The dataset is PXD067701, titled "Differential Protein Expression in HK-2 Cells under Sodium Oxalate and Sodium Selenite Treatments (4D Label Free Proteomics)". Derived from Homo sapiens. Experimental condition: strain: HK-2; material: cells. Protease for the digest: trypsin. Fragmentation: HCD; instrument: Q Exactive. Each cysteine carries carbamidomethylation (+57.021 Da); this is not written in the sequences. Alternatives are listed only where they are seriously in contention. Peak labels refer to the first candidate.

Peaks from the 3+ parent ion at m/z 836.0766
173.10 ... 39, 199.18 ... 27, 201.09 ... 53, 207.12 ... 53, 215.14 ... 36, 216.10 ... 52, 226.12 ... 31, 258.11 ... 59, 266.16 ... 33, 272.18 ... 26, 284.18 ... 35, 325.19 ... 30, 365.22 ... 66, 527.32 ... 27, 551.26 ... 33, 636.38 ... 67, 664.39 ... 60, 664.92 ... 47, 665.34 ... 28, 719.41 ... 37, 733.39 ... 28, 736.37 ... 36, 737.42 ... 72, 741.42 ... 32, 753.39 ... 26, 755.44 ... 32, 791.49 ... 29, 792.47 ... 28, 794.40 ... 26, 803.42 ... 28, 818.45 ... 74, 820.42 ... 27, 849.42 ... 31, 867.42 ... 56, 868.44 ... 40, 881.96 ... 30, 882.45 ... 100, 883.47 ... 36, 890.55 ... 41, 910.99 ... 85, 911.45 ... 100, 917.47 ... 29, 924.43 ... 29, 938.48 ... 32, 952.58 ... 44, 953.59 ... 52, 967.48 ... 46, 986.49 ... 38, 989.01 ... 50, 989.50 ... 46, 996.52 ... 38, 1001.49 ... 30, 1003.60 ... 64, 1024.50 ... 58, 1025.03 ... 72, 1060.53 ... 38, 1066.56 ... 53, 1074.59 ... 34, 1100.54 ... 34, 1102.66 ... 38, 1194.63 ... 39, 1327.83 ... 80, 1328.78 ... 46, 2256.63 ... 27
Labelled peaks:
- b2, 201.09
- y2, 284.18
- y12^2+, 736.37
- y6, 849.42
- y14^2+, 867.42
- y16^2+, 967.48
- y7, 986.49
- y17^2+, 1060.53
Peptide call: AEGEWLSFDVTDAVHEWLHHK
Probability: 90%
Precursor mass error: +14.6 ppm | Intensity explained: 12% | Bond coverage: 8 of 20 | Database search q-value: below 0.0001 | Taxon: Homo sapiens | Order taken from the database: A1-E2, G3-E4, L6-S7, F8-D9, V10-V14, E16-H19, H20-K21